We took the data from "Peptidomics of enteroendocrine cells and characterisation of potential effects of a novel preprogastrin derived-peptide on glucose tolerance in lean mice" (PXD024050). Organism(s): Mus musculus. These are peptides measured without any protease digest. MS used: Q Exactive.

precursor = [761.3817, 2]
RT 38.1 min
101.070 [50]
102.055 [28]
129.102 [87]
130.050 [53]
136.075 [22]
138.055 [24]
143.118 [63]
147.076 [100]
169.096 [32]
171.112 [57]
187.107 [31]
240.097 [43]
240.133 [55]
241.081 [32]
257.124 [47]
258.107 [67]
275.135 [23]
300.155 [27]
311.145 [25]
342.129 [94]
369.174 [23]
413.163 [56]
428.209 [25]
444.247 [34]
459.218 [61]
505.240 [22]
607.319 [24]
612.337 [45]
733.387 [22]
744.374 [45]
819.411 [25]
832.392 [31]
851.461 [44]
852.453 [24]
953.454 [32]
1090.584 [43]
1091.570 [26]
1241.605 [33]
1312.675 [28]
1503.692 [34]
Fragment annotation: 147.076 = y_1; 258.107 = y_2-NH3; 143.118 = a_2; 171.112 = b_2; 130.050 = y_1-NH3; 101.070 = imm. Q; 257.124 = y_2-H2O; 444.247 = int(KTDV); 102.055 = imm. E; 300.155 = b_3; 819.411 = y_7; 428.209 = b_4; 275.135 = y_2
Match: AVEQFQKTDVTQQ
Confidence: confident
Mods: none
Formula: C65H104N18O24
Theoretical neutral mass: 1520.7471 Da
Explained intensity: 37%
Bonds covered: 6 of 12
Taxon: Mus musculus
Residues the ladder does not order: A1-V2, F5-Q6, K7-T11